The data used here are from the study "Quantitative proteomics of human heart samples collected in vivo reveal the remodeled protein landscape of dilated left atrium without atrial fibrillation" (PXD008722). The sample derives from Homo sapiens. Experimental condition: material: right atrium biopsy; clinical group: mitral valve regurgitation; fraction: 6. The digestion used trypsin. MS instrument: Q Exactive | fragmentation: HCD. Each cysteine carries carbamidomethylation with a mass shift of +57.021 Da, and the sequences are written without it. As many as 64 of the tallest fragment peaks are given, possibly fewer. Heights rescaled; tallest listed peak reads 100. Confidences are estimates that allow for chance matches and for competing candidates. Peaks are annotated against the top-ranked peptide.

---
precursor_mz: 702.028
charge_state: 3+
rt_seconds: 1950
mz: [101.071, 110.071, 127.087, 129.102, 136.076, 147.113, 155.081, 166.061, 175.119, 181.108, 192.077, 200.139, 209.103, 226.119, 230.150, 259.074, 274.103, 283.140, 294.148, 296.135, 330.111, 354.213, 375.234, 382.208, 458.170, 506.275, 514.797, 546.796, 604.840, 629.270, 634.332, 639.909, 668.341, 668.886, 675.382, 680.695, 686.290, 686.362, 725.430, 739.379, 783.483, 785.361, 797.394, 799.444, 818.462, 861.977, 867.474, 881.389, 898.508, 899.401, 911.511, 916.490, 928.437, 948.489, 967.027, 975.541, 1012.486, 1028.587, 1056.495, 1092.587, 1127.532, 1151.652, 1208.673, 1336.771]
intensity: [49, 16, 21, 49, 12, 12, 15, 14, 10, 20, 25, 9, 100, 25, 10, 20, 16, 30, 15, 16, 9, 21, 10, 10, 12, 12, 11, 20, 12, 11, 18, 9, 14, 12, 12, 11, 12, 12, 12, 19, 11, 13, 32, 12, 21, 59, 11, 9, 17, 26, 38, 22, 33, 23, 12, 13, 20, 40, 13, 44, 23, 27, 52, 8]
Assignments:
| m/z | ion |
|---|---|
| 101.071 | imm(Q) |
| 110.071 | imm(H) |
| 129.102 | y1-H2O |
| 147.113 | y1 |
| 181.108 | a2 |
| 209.103 | b2 |
| 230.150 | y2-CH4SO |
| 294.148 | y2 |
| 296.135 | b3 |
| 354.213 | internal PQK |
| 514.797 | y10-CH4SO^2+ |
| 546.796 | y10^2+ |
| 629.270 | b6 |
| 668.341 | y6 |
| 675.382 | y7-CH4SO |
| 680.695 | precursor-CH4SO^3+ |
| 686.290 | b7 |
| 739.379 | y7 |
| 785.361 | b8 |
| 867.474 | y8 |
| 881.389 | b9-H2O |
| 899.401 | b9 |
| 916.490 | y18-CH4SO^2+ |
| 948.489 | y18^2+ |
| 1012.486 | b10 |
| 1028.587 | y10-CH4SO |
| 1092.587 | y10 |
ID: AHSSM(ox)VGVNLPQKAGGFLM(ox)K (0.99)
Modified residues: oxidation on M5 and oxidation on M19 | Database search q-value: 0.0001 | Source protein: Phosphoglycerate kinase 1 (PGK1, P00558) | Location: 172-191 | Protein's organism: Homo sapiens | Measured neutral mass: 2103.062 Da
Probably co-isolated: GPQVSGELKGPGVDVNLKGPR/3 at m/z 702.06, with b2 155.081, y1 175.119, b3 283.140, b4 382.208, y7 783.483, y8 898.508, y11 1151.652, y12 1208.673, y13 1336.771